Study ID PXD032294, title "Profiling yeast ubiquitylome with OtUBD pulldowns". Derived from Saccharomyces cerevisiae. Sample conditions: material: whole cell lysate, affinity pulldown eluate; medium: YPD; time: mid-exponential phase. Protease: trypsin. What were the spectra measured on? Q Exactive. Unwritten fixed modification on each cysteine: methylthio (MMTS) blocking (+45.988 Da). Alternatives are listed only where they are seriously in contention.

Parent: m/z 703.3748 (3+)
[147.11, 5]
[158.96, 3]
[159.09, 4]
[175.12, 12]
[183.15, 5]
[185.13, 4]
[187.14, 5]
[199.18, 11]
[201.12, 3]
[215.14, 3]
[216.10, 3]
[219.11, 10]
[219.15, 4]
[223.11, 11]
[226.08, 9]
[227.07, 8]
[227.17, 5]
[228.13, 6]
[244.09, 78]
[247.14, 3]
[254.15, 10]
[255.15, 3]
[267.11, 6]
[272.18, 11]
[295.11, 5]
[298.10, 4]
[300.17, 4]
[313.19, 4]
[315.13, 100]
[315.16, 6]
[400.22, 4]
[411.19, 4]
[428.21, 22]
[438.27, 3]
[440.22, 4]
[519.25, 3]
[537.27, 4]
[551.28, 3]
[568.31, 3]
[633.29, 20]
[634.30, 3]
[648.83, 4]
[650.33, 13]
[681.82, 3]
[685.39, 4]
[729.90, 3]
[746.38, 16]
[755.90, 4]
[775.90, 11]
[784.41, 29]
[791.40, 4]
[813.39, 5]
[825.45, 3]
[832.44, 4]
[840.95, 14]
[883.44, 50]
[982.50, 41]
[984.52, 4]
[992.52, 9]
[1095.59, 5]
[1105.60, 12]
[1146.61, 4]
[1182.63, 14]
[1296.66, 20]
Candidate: DQALIGTINSIVHINSQER
Assignment confidence: very strong
Mods: none | Precursor error: +0.2 ppm | Intensity explained: 76% | Backbone bonds with an ion: 14 of 18 | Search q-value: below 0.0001 | From protein: NAD-dependent histone deacetylase SIR2 (SIR2, P06700) | Organism: Saccharomyces cerevisiae | Observed mass: 2107.103 Da
Fragment matches:
ion	m/z
b3	315.13
b2	244.09
y7	883.44
y8	982.50
y14^2	784.41
b4	428.21
y5	633.29
y11	1296.66
y6	746.38
y10	1182.63
y15^2	840.95
y1	175.12
y14-NH3^2	775.90
int. LI-CO	199.18
b2-H2O	226.08
b2-NH3	227.07
int. INS	315.16
int. IN	228.13
y9	1095.59
int. LI	227.17
int. TI-CO	187.14
b4-NH3	411.19
y13^2	755.90
int. AL	185.13
b3-NH3	298.10
a4	400.22
y11^2	648.83
y15-NH3^2	832.44
int. QAL	313.19
b14-NH3^2	729.90
a2	216.10
int. TI	215.14
y4	519.25
int. SI	201.12